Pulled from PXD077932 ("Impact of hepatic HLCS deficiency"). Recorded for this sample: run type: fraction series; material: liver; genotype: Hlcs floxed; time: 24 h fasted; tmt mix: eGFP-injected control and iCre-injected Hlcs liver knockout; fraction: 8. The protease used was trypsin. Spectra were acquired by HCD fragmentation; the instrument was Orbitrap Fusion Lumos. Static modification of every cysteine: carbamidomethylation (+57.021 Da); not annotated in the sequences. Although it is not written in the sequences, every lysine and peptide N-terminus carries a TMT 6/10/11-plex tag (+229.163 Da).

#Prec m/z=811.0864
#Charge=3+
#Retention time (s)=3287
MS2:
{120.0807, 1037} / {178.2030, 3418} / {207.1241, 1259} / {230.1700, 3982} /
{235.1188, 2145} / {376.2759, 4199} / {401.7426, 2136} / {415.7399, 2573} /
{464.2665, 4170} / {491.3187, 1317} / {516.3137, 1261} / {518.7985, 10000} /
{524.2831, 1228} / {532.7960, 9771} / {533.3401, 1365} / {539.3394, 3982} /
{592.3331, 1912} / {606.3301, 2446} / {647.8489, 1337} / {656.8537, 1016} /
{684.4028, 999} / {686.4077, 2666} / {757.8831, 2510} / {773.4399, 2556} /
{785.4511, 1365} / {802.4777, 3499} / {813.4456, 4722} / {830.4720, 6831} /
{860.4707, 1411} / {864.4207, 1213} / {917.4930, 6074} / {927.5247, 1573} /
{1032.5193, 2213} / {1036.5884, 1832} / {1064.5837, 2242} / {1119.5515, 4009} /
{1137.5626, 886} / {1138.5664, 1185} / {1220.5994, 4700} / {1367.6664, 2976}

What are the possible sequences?
1. FRPAEPHFTSDGSSFYK, probability 99%

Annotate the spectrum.
| m/z | ion |
|---|---|
| 120.0807 | Imm-F |
| 207.1241 | internal PH-CO |
| 230.1700 | tag ion |
| 235.1188 | internal PH |
| 376.2759 | y1 |
| 415.7399 | b5++ |
| 464.2665 | b6++ |
| 516.3137 | b2-NH3 |
| 524.2831 | b7-NH3++ |
| 532.7960 | b7++ |
| 533.3401 | b2 |
| 539.3394 | y2 |
| 606.3301 | b8++ |
| 647.8489 | b9-H2O++ |
| 656.8537 | b9++ |
| 684.4028 | b4-NH3 |
| 686.4077 | y3 |
| 757.8831 | b11++ |
| 773.4399 | y4 |
| 802.4777 | a5 |
| 813.4456 | b5-NH3 |
| 830.4720 | b5 |
| 860.4707 | y5 |
| 864.4207 | b14-H2O++ |
| 917.4930 | y6 |
| 927.5247 | b6 |
| 1032.5193 | y7 |
| 1036.5884 | a7 |
| 1064.5837 | b7 |
| 1119.5515 | y8 |
| 1220.5994 | y9 |
| 1367.6664 | y10 |

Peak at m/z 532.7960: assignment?
m/z 532.7960 is labelled b7++, which refers to the first 7 residues (FRPAEPH), charge 2+.